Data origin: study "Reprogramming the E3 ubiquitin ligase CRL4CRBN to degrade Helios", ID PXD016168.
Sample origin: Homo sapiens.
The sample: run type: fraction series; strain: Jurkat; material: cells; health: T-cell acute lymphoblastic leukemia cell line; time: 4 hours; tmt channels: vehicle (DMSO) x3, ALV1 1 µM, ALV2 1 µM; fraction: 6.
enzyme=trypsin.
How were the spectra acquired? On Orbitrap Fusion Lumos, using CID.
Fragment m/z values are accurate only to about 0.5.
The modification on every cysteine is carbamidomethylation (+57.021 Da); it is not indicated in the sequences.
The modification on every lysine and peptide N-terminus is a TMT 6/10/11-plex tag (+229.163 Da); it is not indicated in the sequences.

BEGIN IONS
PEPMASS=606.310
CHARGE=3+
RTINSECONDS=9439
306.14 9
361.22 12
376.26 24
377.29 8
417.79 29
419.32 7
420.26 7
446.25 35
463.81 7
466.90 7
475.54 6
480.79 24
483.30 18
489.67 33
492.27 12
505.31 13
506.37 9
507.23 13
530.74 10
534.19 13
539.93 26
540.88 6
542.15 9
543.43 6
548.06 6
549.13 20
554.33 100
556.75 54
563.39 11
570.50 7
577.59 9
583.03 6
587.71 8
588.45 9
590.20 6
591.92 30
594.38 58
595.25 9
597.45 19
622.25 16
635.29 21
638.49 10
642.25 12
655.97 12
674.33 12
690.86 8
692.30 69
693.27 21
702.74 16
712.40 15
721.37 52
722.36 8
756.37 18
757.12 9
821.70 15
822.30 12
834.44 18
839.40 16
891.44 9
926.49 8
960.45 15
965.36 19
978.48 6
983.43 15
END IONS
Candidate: SSSMVLGSFGTDLMR
Est. probability: 0.99
Also possible: none
Elemental formula: C74[13C]4H130N19[15N]O25S2
Monoisotopic mass: 1815.9062 Da
Explained intensity: 54%
Backbone bonds with an ion: 10 of 14
From protein: E3 ubiquitin-protein ligase MARCHF7 (MARCHF7, Q9H992)
Location: 127-141
Taxon: Homo sapiens
Measured neutral mass: 1815.908 Da
Annotated peaks: y2 306.14 | y3 419.32 | y4 534.19 | y5 635.29 | y6 692.30 | y7 839.40 | y8 926.49 | y8^2 463.81 | y9 983.43 | y9^2 492.27 | b4 622.25 | b5 721.37 | b6 834.44 | b7 891.44 | b7^2 446.25 | b8 978.48 | b8^2 489.67 | b9^2 563.39 | b10^2 591.92 | b11^2 642.25 | b13^2 756.37 | y6-18 674.33 | b8-18 960.45 | b9-18^2 554.33 | b12-18^2 690.86 | a2 376.26 | y6+i 693.27 | b5+i 722.36